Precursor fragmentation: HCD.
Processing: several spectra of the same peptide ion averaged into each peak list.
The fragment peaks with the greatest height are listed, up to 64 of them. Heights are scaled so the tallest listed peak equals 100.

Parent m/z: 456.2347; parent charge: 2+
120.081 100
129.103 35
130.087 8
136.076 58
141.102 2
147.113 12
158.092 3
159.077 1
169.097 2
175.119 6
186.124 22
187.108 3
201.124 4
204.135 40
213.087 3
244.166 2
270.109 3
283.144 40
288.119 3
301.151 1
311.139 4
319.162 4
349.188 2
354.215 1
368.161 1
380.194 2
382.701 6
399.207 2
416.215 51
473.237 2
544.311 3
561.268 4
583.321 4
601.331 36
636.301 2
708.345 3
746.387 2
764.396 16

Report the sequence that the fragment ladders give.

From precursor m/z 456.2347 and charge 2+, the neutral mass comes to 910.455 Da.

y series read C-terminus first; origin at water plus a proton (19.018):
y1 147.113: +128.095 = K
y2 204.135: +57.022 = G
y3 319.162: +115.027 = D
y4 416.215: +97.053 = P
y5 544.311: +128.096 = K
y6 601.331: +57.020 = G
y7 764.396: +163.065 = Y
Mass difference, last y ion to MH+: 147.07 = F

Series: b; read from: N-terminus; start: a proton (1.007):
b2 311.139: +310.132 = tentatively F + Y, order unknown
b3 368.161: +57.022 = G

matched_peptide = FYGKPDGK; calculated_mass = 910.455 Da.

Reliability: high, 99%
Labelled peaks: imm(F) = 120.081 | y1-18 = 129.103 | y1-17 = 130.087 | imm(Y) = 136.076 | y1 = 147.113 | y2-18 = 186.124 | y2-17 = 187.108 | y2 = 204.135 | internal-PD = 213.087 | internal-PDG = 270.109 | a2 = 283.144 | y3-18 = 301.151 | b2 = 311.139 | y3 = 319.162 | internal-YGK = 349.188 | b3 = 368.161 | y7^2 = 382.701 | y4 = 416.215 | y5 = 544.311 | y6-18 = 583.321 | y6 = 601.331 | y7-18 = 746.387 | y7 = 764.396